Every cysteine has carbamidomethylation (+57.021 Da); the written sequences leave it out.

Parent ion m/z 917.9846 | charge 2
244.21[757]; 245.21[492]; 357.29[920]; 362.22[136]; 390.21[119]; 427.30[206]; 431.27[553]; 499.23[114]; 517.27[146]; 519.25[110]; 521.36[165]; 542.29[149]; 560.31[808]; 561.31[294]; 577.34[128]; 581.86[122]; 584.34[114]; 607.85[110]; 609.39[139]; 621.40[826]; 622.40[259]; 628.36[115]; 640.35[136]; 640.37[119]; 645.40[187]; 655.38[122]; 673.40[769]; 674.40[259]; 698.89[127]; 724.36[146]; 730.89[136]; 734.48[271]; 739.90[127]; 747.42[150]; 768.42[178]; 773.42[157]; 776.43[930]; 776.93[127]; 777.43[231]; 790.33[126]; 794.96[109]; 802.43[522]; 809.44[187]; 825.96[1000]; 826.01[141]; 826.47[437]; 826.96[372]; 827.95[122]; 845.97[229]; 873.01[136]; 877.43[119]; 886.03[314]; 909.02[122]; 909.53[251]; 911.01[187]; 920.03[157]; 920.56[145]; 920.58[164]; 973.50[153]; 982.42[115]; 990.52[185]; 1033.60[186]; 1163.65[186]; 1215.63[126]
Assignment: AIVM[Oxidation]ELENGQITYIPK
Est. probability: 0.99
Molecular formula: C82H135N19O26S; Calculated mass: 1833.9546 Da; Mass error: +0.0 ppm; Explained intensity: 55%; Bond coverage: 11 of 15; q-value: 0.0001; Order taken from the database: A1-I2, N8-G9, T12-Y13, P15-K16
Marked peaks: y14 2+ = 825.96 | y13 2+ = 776.43 | y3 = 357.29 | y5 = 621.40 | b5 = 560.31 | b6 = 673.40 | y2 = 244.21 | b4 = 431.27 | b7 = 802.43 | b5 isotope = 561.31 | y6 = 734.48 | y5 isotope = 622.40 | b6 isotope = 674.40 | a6 = 645.40 | y9 = 1033.60 | b9 = 973.50 | b5-H2O = 542.29 | y10 2+ = 581.86 | b6-H2O = 655.38 | prec-H2O 2+ = 909.02

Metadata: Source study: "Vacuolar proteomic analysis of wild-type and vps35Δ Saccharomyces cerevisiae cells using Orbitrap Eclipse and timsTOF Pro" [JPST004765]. Source species: Saccharomyces cerevisiae. Recorded for this sample: strain: BY4741; material: isolated vacuoles; genotype: vps35 deletion; time: stationary phase. Digested with trypsin. Fragment m/z values are accurate only to about 0.5.